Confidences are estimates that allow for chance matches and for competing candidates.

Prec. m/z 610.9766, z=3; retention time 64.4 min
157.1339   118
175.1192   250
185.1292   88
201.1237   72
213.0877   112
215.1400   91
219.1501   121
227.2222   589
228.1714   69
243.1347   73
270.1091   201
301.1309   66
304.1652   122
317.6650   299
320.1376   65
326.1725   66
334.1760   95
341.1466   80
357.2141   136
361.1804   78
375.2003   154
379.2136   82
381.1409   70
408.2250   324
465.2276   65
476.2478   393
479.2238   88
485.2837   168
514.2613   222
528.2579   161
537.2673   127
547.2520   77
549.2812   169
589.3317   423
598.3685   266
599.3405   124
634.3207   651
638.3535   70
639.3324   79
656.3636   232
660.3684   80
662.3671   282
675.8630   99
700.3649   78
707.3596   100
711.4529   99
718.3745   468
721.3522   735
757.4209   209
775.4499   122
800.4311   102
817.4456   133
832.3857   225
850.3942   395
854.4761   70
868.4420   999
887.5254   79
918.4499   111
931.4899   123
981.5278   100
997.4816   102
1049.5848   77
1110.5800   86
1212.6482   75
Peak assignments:
* 408.2250 = y4
* 537.2673 = y5
* 634.3207 = y6
* 317.6650 = y6(2+)
* 721.3522 = y7
* 361.1804 = y7(2+)
* 850.3942 = y8
* 228.1714 = b2
* 357.2141 = b3
* 599.3405 = b5
* 656.3636 = b6
* 868.4420 = b8
* 981.5278 = b9
* 1110.5800 = b10
* 334.1760 = y3-NH3
* 832.3857 = y8-H2O
* 638.3535 = b6-H2O
* 639.3324 = b6-NH3
* 213.0877 = int. PD
* 215.1400 = int. EL-CO
* 243.1347 = int. EL
* 270.1091 = int. GPD
* 326.1725 = int. PDI
* 341.1466 = int. PEGG
Best match: KVELEGPDIESPEGGFK [99%]
Modifications: none
Elemental formula: C81H127N19O29
Calculated monoisotopic mass: 1829.9047 Da
Precursor mass error: +1.8 ppm
Backbone bonds with an ion: 10 of 16
Order not fixed by the main ion series: K1-V2, L4-E5, P7-D8, G14-K17

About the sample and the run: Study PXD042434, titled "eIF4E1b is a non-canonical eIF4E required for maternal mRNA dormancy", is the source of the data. Sample species: Danio rerio. Protease used: trypsin. The peptide ions were fragmented by HCD.